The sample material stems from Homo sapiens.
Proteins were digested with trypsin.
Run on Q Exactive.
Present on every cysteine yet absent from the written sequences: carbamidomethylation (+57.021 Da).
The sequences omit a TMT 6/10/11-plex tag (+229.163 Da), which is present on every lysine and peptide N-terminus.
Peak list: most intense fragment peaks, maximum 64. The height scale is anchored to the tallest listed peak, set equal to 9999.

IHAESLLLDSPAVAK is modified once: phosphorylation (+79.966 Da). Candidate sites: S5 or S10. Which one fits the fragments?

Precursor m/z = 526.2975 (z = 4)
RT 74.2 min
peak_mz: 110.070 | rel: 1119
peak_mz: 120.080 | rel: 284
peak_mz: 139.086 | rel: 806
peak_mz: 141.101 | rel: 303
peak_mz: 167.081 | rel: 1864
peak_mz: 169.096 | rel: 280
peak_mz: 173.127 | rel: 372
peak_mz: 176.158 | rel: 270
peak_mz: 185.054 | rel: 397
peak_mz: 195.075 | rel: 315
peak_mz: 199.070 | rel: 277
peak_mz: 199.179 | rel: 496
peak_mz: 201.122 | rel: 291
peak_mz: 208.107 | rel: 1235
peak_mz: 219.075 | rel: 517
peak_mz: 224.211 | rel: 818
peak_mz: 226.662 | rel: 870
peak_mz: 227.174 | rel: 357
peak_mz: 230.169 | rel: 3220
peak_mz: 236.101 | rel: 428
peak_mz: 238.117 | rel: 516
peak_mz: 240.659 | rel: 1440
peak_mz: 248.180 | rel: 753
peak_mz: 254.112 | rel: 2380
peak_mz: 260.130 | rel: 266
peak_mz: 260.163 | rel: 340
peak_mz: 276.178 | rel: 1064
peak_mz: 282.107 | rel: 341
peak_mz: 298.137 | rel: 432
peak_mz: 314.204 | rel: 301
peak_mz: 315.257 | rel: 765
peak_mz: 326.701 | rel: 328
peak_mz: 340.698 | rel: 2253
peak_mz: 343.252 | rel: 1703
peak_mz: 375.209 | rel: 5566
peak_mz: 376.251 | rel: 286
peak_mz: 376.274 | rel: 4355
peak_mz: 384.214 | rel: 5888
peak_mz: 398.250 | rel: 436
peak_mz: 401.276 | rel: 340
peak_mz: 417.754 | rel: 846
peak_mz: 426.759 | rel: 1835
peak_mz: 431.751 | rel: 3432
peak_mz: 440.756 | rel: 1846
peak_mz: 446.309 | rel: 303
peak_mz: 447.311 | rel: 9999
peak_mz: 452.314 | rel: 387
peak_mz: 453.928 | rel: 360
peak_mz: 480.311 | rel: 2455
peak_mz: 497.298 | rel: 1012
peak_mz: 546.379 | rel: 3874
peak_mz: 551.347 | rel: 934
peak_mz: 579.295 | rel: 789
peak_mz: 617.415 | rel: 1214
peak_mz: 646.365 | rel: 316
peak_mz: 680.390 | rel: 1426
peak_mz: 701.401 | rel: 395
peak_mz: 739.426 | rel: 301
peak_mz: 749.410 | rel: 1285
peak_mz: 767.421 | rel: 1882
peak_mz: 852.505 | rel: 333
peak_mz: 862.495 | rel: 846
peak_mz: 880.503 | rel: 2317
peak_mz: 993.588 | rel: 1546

b5^2 at 384.214, b6^2 at 440.756 and b6 at 880.503 can be matched with the modification on S10, but not with it on S5. Site: S10. Peptide: IHAESLLLDS(ph)PAVAK.

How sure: 99%
Peak assignments:
y2: 447.31
b5^2: 384.21
b5-18^2: 375.21
y1: 376.27
y3: 546.38
b6-18^2: 431.75
tag ion: 230.17
b2: 480.31
b6: 880.50
b4^2: 340.70
b5: 767.42
b6^2: 440.76
b1: 343.25
b7: 993.59
b2^2: 240.66
b4: 680.39
b5-18: 749.41
y4: 617.42
Imm-H: 110.07
b3^2: 276.18
b7^2: 497.30
b3: 551.35
b6-18: 862.50
a1: 315.26
internal-LL-28: 199.18
a2: 452.31
internal-SL-28: 173.13
internal-LL: 227.17
a6: 852.51
internal-PA-28: 141.10
a5: 739.43
internal-SLL: 314.20
internal-SL: 201.12
internal-PA: 169.10